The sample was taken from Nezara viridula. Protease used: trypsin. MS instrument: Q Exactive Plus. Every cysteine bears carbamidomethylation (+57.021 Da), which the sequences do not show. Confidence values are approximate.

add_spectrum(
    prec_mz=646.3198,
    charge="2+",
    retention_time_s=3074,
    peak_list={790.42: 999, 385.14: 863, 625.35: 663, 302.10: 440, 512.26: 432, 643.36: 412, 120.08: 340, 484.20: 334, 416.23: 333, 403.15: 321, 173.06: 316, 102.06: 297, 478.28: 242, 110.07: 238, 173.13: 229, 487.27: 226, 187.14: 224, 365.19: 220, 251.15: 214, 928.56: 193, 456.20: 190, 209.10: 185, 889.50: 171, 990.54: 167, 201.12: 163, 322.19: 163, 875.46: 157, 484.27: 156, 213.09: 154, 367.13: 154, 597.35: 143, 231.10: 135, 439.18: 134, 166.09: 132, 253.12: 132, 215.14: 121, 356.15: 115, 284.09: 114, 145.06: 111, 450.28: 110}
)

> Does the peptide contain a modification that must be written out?
No, none to report.

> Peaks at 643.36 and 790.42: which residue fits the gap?
The observed gap, 147.06, agrees with the residue mass of phenylalanine (F), 147.07.

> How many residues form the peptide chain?
Residue count: 12.

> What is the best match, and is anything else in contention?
{"DGETVFGVAHIF": "99%"}

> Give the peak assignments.
Imm-E 102.06 | Imm-H 110.07 | Imm-F 120.08 | a2 145.06 | y1 166.09 | b2 173.06 | internal-TV-CO 173.13 | internal-TV 201.12 | internal-AH 209.10 | internal-ET-H2O 213.09 | internal-ET 231.10 | internal-HI 251.15 | b3-H2O 284.09 | b3 302.10 | internal-AHI 322.19 | internal-GVAH 365.19 | b4-H2O 385.14 | b4 403.15 | y3 416.23 | b5-H2O 484.20 | y4 487.27 | y6 643.36 | y7 790.42 | y8 889.50 | y9 990.54

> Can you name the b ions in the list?
b2, b3 and b4.

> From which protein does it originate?
40S ribosomal protein S14 (NEZAVI_LOCUS14656, A0A9P0HS18), residues 23 to 34.